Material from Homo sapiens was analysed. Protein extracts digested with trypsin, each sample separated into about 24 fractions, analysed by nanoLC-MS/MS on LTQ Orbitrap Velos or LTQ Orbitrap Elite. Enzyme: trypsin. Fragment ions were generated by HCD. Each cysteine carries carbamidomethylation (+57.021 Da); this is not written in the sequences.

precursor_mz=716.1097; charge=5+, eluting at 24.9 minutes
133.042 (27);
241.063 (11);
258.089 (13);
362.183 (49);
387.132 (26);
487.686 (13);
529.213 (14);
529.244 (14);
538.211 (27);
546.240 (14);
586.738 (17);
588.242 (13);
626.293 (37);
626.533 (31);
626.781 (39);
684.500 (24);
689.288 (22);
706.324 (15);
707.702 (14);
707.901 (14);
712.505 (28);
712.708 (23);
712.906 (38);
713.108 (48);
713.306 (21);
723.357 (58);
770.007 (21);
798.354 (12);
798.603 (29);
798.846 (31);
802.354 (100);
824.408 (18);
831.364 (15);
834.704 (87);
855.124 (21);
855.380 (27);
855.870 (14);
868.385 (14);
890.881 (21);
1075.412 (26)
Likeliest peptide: CPEPKSCDTPPPCPRCPEPKSCDTPPPCPR (90%)
Formula: C146H230N44O49S6; Error: -1.7 ppm; Intensity explained: 67%; Bond coverage: 9 of 29; From protein: Immunoglobulin heavy constant gamma 3 (IGHG3, P01860); Protein positions: 114-143; Neutral mass: 3575.512 Da; Residues whose order the peaks leave open: C1-P2, P4-D8, P12-E18, P19-D23, P25-R30
Annotation:
802.354 y_20^3
834.704 y_21^3
723.357 y_6
362.183 y_6^2
713.108 p-17^5 2nd isotope
712.906 p-17^5 isotope
712.505 p-18^5
133.042 a_1
538.211 b_9^2
387.132 b_3
1075.412 b_9
712.708 p-17^5
689.288 internal PKSCDT
770.007 y_19^3
713.306 p-17^5 3rd isotope
890.881 y_15-17^2
824.408 y_7
586.738 b_10^2
706.324 y_12^2
868.385 y_22^3
487.686 b_8^2
588.242 internal PKSCD
258.089 b_2